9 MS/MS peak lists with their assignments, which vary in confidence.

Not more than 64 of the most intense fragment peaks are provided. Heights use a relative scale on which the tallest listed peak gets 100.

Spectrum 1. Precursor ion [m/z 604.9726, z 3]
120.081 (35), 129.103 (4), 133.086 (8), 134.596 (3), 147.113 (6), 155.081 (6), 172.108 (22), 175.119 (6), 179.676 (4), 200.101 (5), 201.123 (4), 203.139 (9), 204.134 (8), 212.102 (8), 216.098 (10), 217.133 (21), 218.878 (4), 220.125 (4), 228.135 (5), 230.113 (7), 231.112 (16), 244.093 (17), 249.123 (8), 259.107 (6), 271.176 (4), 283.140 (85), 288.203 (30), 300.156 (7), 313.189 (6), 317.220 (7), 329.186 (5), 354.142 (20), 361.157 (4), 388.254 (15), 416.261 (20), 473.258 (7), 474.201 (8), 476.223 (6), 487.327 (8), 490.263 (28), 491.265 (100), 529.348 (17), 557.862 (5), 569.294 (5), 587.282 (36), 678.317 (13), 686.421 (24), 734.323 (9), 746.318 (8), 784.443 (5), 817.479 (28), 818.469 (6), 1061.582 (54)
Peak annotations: 1061.582 y10 | 587.282 b5-H2O | 120.081 immonium F | 686.421 y7 | 388.254 y4 | 734.323 b6-H2O | 487.327 y5 | 474.201 b4-H2O | 249.123 a2 | 204.134 y2 | 317.220 y3 | 259.107 b2-H2O | 147.113 y1 | 129.103 y1-H2O
Interpretation: EFTNLM(+15.99)PFMAQVALGK
P(correct): 0.90
Molecular formula: C82H129N19O23S2; Backbone bonds with an ion: 7 of 15; Measured neutral mass: 1811.896 Da

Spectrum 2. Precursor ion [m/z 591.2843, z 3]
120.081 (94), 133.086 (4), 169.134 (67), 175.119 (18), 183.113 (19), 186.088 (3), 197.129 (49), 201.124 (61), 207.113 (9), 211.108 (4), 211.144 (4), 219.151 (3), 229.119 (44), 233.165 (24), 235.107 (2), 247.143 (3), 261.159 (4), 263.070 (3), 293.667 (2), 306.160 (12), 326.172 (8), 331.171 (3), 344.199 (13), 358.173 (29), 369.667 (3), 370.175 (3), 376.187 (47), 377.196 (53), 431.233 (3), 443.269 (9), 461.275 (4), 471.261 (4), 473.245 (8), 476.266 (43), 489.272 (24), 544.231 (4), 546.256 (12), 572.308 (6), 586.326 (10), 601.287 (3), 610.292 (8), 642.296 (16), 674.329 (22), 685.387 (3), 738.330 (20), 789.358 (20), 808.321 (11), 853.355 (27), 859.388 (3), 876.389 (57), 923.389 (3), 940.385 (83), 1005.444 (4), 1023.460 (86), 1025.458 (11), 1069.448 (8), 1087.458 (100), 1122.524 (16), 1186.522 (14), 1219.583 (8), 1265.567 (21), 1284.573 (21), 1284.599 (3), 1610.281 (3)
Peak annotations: 1087.458 y9 | 120.081 immonium F | 1023.460 y9-CH4SO | 940.385 y8 | 169.134 internal PV-CO | 201.124 a2 | 876.389 y8-CH4SO | 377.196 y3 | 197.129 internal PV | 376.187 b3 | 229.119 b2 | 476.266 y4 | 358.173 b3-H2O | 853.355 y7 | 489.272 b4 | 233.165 internal FI-CO | 674.329 y6-CH4SO | 1265.567 y11-H2O | 738.330 y6 | 789.358 y7-CH4SO | 175.119 y1 | 1122.524 y10-CH4SO | 642.296 y11++ | 1186.522 y10 | 344.199 internal PVF | 546.256 internal PVFSD | 306.160 y2 | 586.326 b5 | 207.113 internal FS-CO | 1219.583 y11-CH4SO | 610.292 y11-CH4SO++ | 1069.448 y9-H2O | 461.275 a4 | 211.144 internal IP | 471.261 b4-H2O | 261.159 internal FI | 544.231 y9++ | 211.108 b2-H2O | 369.667 y6++ | 685.387 b6 | 263.070 internal DM(+15.99) | 247.143 internal VF | 431.233 internal PVFS | 219.151 internal VF-CO | 235.107 internal FS
Interpretation: EVFIPVFSDM(+15.99)DVAMR
P(correct): 0.99
Molecular formula: C79H122N18O24S2; Backbone bonds with an ion: 12 of 14; Organism: Trichoplusia ni; Measured neutral mass: 1770.831 Da

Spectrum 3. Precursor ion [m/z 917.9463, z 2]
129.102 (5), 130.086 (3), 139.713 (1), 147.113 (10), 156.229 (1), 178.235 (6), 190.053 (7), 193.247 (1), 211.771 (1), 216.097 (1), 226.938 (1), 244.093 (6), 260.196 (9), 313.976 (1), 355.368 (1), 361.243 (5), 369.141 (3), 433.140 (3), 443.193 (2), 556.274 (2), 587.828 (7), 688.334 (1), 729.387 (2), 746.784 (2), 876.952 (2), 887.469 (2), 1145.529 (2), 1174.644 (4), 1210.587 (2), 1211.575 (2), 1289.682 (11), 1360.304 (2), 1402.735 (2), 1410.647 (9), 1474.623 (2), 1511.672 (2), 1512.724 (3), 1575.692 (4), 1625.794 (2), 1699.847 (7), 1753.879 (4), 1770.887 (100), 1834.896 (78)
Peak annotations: 1834.896 prec | 1289.682 y11 | 147.113 y1 | 260.196 y2 | 1410.647 b12-CH4SO | 587.828 y10++ | 190.053 b1 | 361.243 y3 | 129.102 y1-H2O | 1174.644 y10 | 1575.692 b13 | 369.141 b3-CH4SO | 130.086 y1-NH3 | 433.140 b3 | 1402.735 y12 | 1474.623 b12 | 1145.529 b9
Interpretation: (+42.01)-M(+15.99)NELDSLRQEAETLK
P(correct): 0.99
Molecular formula: C75H127N21O30S; Backbone bonds with an ion: 8 of 14; Organism: Trichoplusia ni; Measured neutral mass: 1833.878 Da

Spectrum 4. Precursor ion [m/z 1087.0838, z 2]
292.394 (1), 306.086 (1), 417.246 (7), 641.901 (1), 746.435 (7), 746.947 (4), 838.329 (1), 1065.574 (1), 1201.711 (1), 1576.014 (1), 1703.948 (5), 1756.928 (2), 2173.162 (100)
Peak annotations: 2173.162 prec | 746.435 y14++ | 417.246 y3 | 1703.948 y16 | 1756.928 b18
Interpretation: TAAPEPDAAAPRPVAIIDLER
P(correct): 0.60
Measured neutral mass: 2172.153 Da

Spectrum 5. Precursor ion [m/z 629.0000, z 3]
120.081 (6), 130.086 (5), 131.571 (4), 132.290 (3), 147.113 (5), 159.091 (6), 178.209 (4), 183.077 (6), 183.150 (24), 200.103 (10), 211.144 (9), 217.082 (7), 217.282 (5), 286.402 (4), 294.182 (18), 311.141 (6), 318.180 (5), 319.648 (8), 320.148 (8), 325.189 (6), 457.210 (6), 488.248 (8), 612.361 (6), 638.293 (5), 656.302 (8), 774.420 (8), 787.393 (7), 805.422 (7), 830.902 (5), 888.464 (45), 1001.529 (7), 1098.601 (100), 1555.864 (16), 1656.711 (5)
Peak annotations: 1098.601 y9 | 888.464 y7 | 183.150 internal LP-CO | 294.182 y2 | 200.103 b2 | 211.144 internal LP | 488.248 internal PLNY | 774.420 y6 | 656.302 b7-H2O | 787.393 b8 | 120.081 immonium F | 325.189 internal PLN | 183.077 b2-NH3 | 311.141 internal YF | 318.180 internal FAV | 130.086 y1-NH3 | 147.113 y1
Interpretation: AQASNTTLPLNYFAVFK
P(correct): 0.90
Molecular formula: C88H133N21O25; Backbone bonds with an ion: 6 of 16; Organism: Trichoplusia ni; Measured neutral mass: 1883.978 Da

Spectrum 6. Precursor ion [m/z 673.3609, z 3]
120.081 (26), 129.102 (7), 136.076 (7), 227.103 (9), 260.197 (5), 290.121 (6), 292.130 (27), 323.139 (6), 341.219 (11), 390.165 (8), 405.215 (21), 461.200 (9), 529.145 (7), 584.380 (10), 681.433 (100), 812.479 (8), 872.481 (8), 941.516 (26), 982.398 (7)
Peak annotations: 681.433 y6 | 292.130 b3 | 941.516 y8 | 120.081 immonium F | 405.215 b4 | 341.219 y6++ | 584.380 y5 | 227.103 internal PE | 812.479 y7 | 390.165 internal PEY | 136.076 immonium Y | 129.102 y1-H2O | 260.197 y2
Interpretation: SGFIVPEYAIEMPPVQIK
P(correct): 0.90
Molecular formula: C95H148N20O26S; Backbone bonds with an ion: 7 of 17; Organism: Trichoplusia ni; Measured neutral mass: 2017.061 Da

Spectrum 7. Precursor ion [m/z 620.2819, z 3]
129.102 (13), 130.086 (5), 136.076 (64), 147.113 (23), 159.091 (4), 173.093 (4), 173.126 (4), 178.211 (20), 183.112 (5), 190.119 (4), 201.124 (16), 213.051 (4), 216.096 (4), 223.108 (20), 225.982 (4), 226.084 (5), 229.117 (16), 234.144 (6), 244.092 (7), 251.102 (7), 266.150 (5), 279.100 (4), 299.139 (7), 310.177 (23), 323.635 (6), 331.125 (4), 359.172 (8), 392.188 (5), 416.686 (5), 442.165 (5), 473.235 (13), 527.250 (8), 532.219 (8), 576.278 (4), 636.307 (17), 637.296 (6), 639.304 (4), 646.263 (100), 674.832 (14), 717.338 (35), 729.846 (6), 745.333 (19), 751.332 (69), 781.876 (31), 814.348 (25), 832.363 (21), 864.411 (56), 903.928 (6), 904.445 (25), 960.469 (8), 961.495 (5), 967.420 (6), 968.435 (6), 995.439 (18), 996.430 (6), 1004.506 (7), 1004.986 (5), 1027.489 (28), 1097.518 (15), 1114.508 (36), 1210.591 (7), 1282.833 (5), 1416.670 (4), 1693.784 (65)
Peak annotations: 646.263 b5 | 751.332 y5 | 136.076 immonium Y | 864.411 y6 | 1114.508 y8 | 717.338 a6 | 1027.489 y7 | 814.348 b7-H2O | 147.113 y1 | 310.177 y2 | 832.363 b7 | 223.108 internal SY-CO | 745.333 b6 | 995.439 b8 | 636.307 y4 | 201.124 internal ID-CO | 229.117 internal ID | 129.102 y1-H2O | 473.235 y3 | 532.219 b4 | 244.092 internal EN | 251.102 internal SY | 323.635 b5++ | 416.686 b7++ | 130.086 y1-NH3 | 226.084 internal EN-H2O | 442.165 internal DYY | 279.100 internal DY
Interpretation: MRDENVSYIDYYYK
P(correct): 0.99
Molecular formula: C84H119N19O27S; Backbone bonds with an ion: 10 of 13; Organism: Trichoplusia ni; Measured neutral mass: 1857.824 Da

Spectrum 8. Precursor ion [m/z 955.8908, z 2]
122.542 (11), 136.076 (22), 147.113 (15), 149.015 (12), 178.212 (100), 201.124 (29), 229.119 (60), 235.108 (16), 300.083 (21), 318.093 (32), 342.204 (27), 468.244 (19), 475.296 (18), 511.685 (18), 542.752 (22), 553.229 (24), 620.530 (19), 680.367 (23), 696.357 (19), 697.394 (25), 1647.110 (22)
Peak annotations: 318.093 b3 | 553.229 y5 | 136.076 immonium Y | 300.083 b3-H2O | 147.113 y1
Interpretation: DSDYADFTSAWVM(+15.99)SDGK
P(correct): 0.60
Measured neutral mass: 1909.767 Da

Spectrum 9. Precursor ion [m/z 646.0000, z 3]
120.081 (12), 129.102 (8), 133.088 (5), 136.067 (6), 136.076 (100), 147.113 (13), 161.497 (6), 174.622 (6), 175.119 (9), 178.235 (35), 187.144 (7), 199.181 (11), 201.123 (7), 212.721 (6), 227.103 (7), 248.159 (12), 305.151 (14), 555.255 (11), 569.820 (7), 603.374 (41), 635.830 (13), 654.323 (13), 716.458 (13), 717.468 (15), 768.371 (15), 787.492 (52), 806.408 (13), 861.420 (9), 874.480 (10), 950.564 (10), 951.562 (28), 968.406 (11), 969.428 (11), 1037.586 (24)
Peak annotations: 136.076 immonium Y | 787.492 y7 | 603.374 y5 | 1037.586 y9 | 768.371 b7 | 716.458 y6 | 654.323 b6 | 147.113 y1 | 248.159 y2 | 555.255 b5 | 969.428 b9-NH3 | 950.564 y8 | 129.102 y1-H2O
Interpretation: NPSQQVNMSYALLELTK
P(correct): 0.99
Molecular formula: C84H138N22O28S; Backbone bonds with an ion: 10 of 16; Organism: Trichoplusia ni; Measured neutral mass: 1934.978 Da

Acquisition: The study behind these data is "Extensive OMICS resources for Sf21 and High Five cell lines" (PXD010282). Species in the dataset: Spodoptera frugiperda and Trichoplusia ni. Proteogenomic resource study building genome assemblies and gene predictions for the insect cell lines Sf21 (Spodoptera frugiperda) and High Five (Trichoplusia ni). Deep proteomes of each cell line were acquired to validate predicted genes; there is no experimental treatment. Peptides were generated by digestion with trypsin. Where isotope peaks gave a fragment's charge, it was converted to its singly charged m/z.